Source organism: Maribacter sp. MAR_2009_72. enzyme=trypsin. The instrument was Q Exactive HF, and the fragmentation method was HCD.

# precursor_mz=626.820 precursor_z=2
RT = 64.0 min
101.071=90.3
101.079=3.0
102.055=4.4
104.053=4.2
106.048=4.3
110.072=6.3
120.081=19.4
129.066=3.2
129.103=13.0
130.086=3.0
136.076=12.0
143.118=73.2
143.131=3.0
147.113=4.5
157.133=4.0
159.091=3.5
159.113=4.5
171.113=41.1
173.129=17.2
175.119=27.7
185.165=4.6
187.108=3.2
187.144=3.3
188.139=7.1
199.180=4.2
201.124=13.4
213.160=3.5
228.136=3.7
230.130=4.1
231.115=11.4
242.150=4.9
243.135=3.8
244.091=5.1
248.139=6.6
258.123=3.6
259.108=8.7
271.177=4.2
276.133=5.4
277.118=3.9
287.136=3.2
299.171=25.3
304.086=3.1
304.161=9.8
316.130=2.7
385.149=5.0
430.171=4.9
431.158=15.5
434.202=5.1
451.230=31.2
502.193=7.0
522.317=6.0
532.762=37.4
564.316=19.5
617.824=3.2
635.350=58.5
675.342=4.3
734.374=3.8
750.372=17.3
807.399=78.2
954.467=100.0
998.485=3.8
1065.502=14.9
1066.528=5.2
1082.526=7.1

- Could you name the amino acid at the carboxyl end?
  R = arginine.

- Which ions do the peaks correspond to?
  101.071 (immonium Q); 102.055 (immonium E); 120.081 (immonium F); 143.118 (a2); 171.113 (b2); 175.119 (y1); 242.150 (internal LQ); 244.091 (internal GDA); 248.139 (internal QF-CO); 259.108 (internal FE-H2O); 271.177 (a3); 276.133 (internal QF); 277.118 (internal FE); 287.136 (y2-NH3); 299.171 (b3); 304.161 (y2); 434.202 (y3-NH3); 451.230 (y3); 532.762 (y9-H2O²⁺); 564.316 (y4); 635.350 (y5); 750.372 (y6); 807.399 (y7); 954.467 (y8); 1065.502 (y9-NH3); 1082.526 (y9)

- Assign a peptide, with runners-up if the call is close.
  #1 GLQFGDALFER [high, 99%]

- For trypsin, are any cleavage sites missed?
  No missed cleavages.